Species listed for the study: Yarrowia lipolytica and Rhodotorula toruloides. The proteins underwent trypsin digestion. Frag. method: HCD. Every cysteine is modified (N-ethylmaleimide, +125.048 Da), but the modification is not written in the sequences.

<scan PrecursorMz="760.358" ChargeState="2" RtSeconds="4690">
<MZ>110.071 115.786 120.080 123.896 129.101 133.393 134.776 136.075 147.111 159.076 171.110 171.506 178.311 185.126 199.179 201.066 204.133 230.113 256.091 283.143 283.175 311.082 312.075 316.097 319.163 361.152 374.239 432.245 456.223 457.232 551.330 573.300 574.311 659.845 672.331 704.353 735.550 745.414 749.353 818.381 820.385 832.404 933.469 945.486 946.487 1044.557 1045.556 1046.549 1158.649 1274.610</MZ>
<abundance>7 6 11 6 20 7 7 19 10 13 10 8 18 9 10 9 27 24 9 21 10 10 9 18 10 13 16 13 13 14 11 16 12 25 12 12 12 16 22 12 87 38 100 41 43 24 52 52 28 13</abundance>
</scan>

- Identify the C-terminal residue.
  It is lysine (K).

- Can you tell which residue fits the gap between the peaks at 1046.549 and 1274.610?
  The distance between the peaks is 228.061, which fits the residue mass of cysteine (C) with N-ethylmaleimide, 228.057.

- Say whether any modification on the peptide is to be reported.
  No modifications to list.

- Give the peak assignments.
  147.111 -> y(1) +K, 204.133 -> y(2) +G, 374.239 -> y(4) +GL, 749.353 -> y(7) +DEM, 820.385 -> y(8) +A, 933.469 -> y(9) +L, 1046.549 -> y(10) +I, 1274.610 -> y(11) +C, 159.076 -> b(2) +GT, 129.101 -> y(1)-H2O

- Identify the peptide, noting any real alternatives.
  GTSCILADEMGLGK
P(correct): 0.99

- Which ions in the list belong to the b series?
  b2.

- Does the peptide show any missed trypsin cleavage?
  Missed cleavages: none.